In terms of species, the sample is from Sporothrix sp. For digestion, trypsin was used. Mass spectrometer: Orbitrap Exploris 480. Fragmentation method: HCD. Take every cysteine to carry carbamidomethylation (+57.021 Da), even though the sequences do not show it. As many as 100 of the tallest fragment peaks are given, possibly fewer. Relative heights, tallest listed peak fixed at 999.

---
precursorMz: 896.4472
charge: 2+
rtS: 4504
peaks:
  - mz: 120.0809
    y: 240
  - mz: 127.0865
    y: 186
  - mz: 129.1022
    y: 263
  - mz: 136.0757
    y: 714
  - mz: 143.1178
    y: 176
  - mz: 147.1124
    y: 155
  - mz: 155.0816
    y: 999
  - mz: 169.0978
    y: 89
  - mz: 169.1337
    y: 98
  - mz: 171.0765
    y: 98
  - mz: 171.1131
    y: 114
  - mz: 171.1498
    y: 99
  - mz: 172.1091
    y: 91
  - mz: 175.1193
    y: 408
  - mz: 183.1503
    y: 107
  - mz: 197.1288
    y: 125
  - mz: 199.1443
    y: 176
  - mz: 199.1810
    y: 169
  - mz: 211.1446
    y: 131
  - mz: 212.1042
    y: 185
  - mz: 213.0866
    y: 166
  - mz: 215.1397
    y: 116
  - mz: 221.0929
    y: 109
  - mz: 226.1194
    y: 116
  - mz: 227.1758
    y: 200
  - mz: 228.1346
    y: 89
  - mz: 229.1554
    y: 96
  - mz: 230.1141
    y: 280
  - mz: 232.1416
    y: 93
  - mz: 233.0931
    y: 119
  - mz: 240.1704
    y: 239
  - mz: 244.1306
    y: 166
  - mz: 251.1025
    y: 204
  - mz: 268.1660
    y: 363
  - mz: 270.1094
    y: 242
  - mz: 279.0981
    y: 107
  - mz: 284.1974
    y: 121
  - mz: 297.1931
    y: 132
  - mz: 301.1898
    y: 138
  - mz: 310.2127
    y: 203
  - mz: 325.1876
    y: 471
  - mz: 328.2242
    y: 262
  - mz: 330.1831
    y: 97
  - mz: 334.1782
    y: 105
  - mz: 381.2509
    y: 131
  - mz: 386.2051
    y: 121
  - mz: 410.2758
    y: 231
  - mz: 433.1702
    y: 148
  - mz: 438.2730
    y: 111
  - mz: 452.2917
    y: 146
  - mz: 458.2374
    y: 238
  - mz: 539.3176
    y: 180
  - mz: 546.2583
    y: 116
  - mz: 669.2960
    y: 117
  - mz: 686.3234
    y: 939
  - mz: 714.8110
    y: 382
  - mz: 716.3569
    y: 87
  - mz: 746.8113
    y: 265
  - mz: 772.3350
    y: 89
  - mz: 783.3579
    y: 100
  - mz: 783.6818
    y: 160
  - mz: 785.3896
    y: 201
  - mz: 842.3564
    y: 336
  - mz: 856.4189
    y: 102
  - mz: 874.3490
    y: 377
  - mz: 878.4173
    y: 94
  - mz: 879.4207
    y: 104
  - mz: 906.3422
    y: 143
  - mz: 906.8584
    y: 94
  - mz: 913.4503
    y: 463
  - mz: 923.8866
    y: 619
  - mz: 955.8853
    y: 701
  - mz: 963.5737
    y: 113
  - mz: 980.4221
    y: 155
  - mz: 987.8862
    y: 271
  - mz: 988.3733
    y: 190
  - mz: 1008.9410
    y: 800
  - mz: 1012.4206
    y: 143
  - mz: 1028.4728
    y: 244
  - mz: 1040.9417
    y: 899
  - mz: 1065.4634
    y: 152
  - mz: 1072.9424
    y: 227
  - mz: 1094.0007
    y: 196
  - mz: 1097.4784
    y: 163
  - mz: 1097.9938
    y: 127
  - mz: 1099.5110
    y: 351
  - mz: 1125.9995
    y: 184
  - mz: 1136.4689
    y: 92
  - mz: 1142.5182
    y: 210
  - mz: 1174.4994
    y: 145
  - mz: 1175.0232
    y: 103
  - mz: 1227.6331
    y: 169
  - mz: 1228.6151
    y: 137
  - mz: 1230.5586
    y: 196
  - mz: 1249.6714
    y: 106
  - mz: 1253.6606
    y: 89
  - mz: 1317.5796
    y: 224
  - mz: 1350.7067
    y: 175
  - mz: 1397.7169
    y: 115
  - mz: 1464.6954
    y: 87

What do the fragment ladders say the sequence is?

A precursor at m/z 896.4472 with charge 2+ means a neutral mass of 1790.880 Da.

From the C-terminus, the y series, with water plus one proton (19.018) as its origin:
y1 175.1193: +156.1015 = R
y2 232.1416: +57.0223 = G
y(n) 686.3234: +454.1818 = a gap, left open
y(n) 785.3896: +99.0662 = V
y(n) 856.4189: +71.0293 = A
y(n) 913.4503: +57.0314 = G
y(n) 1028.4728: +115.0225 = D
y(n) 1099.5110: +71.0382 = A
y(n) 1230.5586: +131.0476 = M
y(n) 1317.5796: +87.0210 = S
The whole peptide (MH+) lies 474.31 above the last y ion, matching a gap, left open

Beginning at a proton (1.007), read the b ions from the N-terminus:
b2 227.1758: +226.1685 = tentatively L/I + L/I
b3 328.2242: +101.0484 = T
b(n) 879.4207: +551.1965 = a gap, left open

From b 328.2242, y 1317.5796 and the neutral mass: 147.09 = F

These steps get as far as {226.1685}TFSMADGAV{454.1818}GR, leaving the gaps open.

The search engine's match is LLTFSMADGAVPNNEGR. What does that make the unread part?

LL accounts for the 226.1685 gap (calc. 226.168).
PNNE accounts for the 454.1818 gap (calc. 454.181).
Calculated mass 1790.862 Da; observed 1790.880 Da.

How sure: 0.90
Peaks accounted for: 686.3234 -> y6, 325.1876 -> GAVP internal, 913.4503 -> y9, 175.1193 -> y1, 268.1660 -> AVP internal, 1099.5110 -> y11, 328.2242 -> b3, 1028.4728 -> y10, 120.0809 -> imm F, 1317.5796 -> y13, 310.2127 -> b3-H2O, 785.3896 -> y7, 227.1758 -> b2, 1230.5586 -> y12, 199.1810 -> a2, 669.2960 -> y6-NH3, 879.4207 -> b8, 856.4189 -> y8, 783.3579 -> y15²⁺, 232.1416 -> y2, 228.1346 -> GAV internal